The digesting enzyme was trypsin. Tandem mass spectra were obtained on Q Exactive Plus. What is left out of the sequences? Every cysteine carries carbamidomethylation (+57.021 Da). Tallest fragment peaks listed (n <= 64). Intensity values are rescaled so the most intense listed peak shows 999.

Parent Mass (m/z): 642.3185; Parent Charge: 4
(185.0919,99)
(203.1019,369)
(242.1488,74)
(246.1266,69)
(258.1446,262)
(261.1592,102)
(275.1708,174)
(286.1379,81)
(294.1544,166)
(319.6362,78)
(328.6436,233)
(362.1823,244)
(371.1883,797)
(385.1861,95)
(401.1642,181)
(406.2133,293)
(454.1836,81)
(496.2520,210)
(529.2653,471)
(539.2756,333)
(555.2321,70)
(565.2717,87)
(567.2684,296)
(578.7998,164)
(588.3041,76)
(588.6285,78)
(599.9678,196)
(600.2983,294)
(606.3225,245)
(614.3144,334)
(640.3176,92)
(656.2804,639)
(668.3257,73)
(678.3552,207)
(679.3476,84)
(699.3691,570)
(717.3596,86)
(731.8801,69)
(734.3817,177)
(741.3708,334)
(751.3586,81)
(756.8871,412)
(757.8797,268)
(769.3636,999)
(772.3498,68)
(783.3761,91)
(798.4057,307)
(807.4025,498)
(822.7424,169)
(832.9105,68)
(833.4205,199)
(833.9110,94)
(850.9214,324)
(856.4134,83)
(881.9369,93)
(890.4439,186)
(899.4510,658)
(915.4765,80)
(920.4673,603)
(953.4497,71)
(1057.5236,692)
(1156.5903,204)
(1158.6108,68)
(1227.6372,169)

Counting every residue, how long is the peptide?
It has 23 residues.

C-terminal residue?
Lysine [K].

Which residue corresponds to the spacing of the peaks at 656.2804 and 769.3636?
Gap of 113.0832 observed, consistent with residue mass 113.0841 for leucine or isoleucine (L/I).

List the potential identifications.
TTGVHCIPSTDGLAVHWQSLMQK
Reliability: firm, 99%

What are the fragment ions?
{"y2": 275.1708, "y3": 406.2133, "y5": 606.3225, "y6": 734.3817, "y7": 920.4673, "y8": 1057.5236, "y8++": 529.2653, "y9": 1156.5903, "y9++": 578.7998, "y10": 1227.6372, "y10++": 614.3144, "y12++": 699.3691, "y13++": 756.8871, "y14++": 807.4025, "y15++": 850.9214, "y16++": 899.4510, "y16+++": 599.9678, "b2": 203.1019, "b5": 496.2520, "b6": 656.2804, "b6++": 328.6436, "b7": 769.3636, "b7++": 385.1861, "b9": 953.4497, "y2-NH3": 258.1446, "y6-NH3": 717.3596, "y14-H2O++": 798.4057, "y16-H2O++": 890.4439, "b2-H2O": 185.0919, "b6-H2O++": 319.6362, "b7-H2O": 751.3586, "a7": 741.3708, "internal-GLA": 242.1488, "internal-PST": 286.1379, "internal-GVH": 294.1544, "internal-PSTD": 401.1642, "internal-GVHC": 454.1836, "y16+++ isotope": 600.2983}